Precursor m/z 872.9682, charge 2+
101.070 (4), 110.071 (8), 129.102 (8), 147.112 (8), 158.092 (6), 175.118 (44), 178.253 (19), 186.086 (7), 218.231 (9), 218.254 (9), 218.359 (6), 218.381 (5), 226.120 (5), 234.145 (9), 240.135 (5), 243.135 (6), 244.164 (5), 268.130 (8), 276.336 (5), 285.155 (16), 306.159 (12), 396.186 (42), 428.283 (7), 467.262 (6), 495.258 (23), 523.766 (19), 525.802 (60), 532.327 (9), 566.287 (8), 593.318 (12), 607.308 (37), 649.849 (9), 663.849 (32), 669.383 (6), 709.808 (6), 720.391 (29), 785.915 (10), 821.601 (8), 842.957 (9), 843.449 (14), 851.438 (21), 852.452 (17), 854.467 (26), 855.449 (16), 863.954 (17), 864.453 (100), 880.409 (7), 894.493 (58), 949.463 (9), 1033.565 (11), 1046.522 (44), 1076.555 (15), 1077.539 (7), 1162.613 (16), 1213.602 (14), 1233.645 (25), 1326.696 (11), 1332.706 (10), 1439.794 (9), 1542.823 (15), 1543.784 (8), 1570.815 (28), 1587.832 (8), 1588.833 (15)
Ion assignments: y1 +R 175.118, y2 +M 306.159, y4 +LI 532.327, y5 +H 669.383, y7 +PQ 894.493, y8^2 +R 525.802, b3 +IN(-nh3)G 268.130, b4 +Q 396.186, b5 +V 495.258, b6 +A 566.287, b8 +ER 851.438, b10 +PQ 1076.555, b11 +H 1213.602, b11^2 607.308, b12 +L 1326.696, b12^2 663.849, b13 +I 1439.794, b13^2 720.391, b14 +M 1570.815, b14^2 785.915, y1-NH3 158.092, y8-NH3 1033.565, y9-NH3 1162.613, y10-NH3 1233.645, y11-NH3 1332.706, a3 240.135, a5 467.262, a14 1542.823, precursor-H2O^2 863.954, precursor-NH3^2 864.453, internal-GQ 186.086, internal-PQ 226.120, internal-GQV 285.155, imm(Q) 101.070, imm(H) 110.071
Match: IN(-nh3)GQVAERPQHLIMR, 45%; INGQ(-nh3)VAERPQHLIMR, 30%; something unlisted, 25%
Neutral mass: 1743.922 Da

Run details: Recorded for this sample: organism: Saccharomyces cerevisiae. The digesting enzyme was trypsin. Precursor fragmentation: HCD.